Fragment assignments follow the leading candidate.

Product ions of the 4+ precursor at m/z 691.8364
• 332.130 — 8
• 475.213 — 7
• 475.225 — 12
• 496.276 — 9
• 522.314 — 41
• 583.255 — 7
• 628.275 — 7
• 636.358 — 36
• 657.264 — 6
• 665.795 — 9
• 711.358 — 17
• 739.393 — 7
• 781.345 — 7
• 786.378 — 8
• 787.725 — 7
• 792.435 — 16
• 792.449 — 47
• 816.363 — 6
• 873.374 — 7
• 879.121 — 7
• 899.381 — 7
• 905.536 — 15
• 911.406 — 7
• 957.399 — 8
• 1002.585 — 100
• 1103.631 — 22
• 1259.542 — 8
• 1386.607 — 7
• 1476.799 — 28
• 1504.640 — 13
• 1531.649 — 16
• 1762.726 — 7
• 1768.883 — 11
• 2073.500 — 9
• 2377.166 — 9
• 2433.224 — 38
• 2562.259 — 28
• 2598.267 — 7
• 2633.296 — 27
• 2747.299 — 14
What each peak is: 1002.585 (y9), 792.449 (y7), 522.314 (y4), 2433.224 (y21), 636.358 (y5), 2562.259 (y22), 1476.799 (y13), 2633.296 (y23), 1103.631 (y10), 711.358 (y18(3+)), 905.536 (y8), 1768.883 (y15), 332.130 (b3), 1762.726 (b15)
Top candidate: MAEGPFPEHYEPFETPIGVNPLHR (firm, 99%)
Chemical formula: C127H182N32O36S; Mass error: +1.8 ppm; Intensity explained: 65%; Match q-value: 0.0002; Order taken from the database: G4-F6, P7-H9, Y10-E11, P12-E14, G18-V19, P21-R24

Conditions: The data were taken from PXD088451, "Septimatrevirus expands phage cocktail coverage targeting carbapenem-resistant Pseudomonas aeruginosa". Enzyme used for proteolysis: trypsin. Instrument for these spectra: timsTOF HT.